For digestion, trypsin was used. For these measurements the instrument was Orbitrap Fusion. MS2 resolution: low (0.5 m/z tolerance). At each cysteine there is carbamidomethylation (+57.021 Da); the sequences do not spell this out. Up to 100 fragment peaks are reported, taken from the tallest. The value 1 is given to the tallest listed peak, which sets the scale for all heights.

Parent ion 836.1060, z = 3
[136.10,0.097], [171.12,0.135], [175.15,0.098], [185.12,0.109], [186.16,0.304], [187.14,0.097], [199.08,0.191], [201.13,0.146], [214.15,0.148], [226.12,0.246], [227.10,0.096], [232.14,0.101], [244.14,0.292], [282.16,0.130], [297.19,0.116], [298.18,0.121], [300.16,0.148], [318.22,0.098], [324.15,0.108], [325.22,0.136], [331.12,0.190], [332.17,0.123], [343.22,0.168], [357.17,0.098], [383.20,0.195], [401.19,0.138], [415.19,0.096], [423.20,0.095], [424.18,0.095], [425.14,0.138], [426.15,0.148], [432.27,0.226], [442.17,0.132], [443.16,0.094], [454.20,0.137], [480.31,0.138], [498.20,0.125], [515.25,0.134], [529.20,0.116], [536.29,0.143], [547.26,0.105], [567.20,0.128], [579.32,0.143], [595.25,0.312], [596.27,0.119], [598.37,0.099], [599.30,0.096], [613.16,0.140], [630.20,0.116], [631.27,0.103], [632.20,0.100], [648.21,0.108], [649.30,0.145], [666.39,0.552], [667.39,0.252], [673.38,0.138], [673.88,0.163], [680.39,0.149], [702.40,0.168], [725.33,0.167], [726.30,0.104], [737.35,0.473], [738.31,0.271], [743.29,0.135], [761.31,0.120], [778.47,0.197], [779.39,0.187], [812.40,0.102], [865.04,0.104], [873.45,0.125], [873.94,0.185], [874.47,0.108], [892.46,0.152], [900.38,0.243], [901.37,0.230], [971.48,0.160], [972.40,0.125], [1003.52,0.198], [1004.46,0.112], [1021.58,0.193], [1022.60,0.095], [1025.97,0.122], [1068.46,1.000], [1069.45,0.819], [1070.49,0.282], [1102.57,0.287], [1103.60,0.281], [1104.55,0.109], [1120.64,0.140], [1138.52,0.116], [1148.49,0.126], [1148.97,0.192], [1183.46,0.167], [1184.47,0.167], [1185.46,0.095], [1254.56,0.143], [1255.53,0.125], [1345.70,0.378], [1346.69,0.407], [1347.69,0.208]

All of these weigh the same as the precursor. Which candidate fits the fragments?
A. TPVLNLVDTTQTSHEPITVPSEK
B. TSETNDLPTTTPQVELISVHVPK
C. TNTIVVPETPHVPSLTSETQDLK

B - TSETNDLPTTTPQVELISVHVPK.

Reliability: 0.99
Ions assigned:
171.12 b2-H2O+
226.12 y2-H2O+
244.14 y2+
300.16 b3-H2O+
318.22 b3+
343.22 y3+
401.19 b4-H2O+
480.31 y4+
515.25 b5-H2O+
579.32 y5+
630.20 b6-H2O+ or b12++
648.21 b6+
666.39 y6+
667.39 y6+ 13C
673.38 y12++
743.29 b14++ or b7-H2O+
761.31 b7+
873.45 y16++
892.46 y8+
1003.52 y9-H2O+
1004.46 y9-H2O+ 13C
1021.58 y9+
1022.60 y9+ 13C
1120.64 y10+
1345.70 y12+